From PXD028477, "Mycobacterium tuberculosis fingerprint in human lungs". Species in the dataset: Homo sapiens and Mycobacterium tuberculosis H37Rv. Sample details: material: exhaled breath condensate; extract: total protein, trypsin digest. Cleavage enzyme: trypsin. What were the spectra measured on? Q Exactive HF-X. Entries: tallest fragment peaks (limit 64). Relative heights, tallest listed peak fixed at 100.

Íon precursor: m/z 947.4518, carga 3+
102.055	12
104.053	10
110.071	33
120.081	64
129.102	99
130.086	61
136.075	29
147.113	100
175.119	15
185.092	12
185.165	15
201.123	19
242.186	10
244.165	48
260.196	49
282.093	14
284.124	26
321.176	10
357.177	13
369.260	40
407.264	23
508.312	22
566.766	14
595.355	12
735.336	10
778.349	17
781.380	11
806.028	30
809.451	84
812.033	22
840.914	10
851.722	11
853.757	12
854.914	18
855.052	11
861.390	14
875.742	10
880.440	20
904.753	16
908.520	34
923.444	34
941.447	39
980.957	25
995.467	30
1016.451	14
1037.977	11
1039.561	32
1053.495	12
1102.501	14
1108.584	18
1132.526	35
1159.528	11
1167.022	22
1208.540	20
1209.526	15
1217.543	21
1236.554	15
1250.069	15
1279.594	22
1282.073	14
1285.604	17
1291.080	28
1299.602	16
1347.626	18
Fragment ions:
147.113,y1 +K
1016.451,y16 2+
1236.554,y20 2+
369.260,b3 +LVR
595.355,b5 +PE
809.451,b7 +VD
908.520,b8 +V
1039.561,b9 +M
1347.626,b22 2+
129.102,y1-H2O
130.086,y1-NH3
781.380,y13-H2O 2+
185.165,a2
941.447,precursor-H2O 3+
102.055,immonium E
104.053,immonium M
110.071,immonium H
120.081,immonium F
Sequence: LVRPEVDVMC(+119.00)TAFHDNEETFLKK
Conf.: 30%
Lower-ranked matches: none
Precursor neutral mass: 2839.334 Da